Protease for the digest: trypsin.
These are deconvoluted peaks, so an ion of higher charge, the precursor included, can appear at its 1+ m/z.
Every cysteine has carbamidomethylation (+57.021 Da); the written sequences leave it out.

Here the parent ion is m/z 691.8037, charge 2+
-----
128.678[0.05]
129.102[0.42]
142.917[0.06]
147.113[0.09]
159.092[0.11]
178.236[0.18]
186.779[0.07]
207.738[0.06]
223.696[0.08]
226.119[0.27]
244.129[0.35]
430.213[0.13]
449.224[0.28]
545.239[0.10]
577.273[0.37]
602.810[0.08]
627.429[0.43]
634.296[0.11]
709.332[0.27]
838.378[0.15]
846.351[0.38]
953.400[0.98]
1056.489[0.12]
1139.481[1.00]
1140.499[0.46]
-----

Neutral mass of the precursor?
From (m/z − 1.00728) × 2 we get 1381.593 Da.

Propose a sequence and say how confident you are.
DKWDEMQSSTR
Reliability: 0.99
Lower-ranked matches: none in contention

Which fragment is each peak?
y9 = 1139.481; y8 = 953.400; b2 = 244.129; b2-H2O = 226.119; y6 = 709.332; y7 = 838.378; b3 = 430.213; imm. W = 159.092; y10^2+ = 634.296; b4 = 545.239

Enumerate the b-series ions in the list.
b2, b3 and b4.

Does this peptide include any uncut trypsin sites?
Missed cleavages: 1; C-terminal to K2.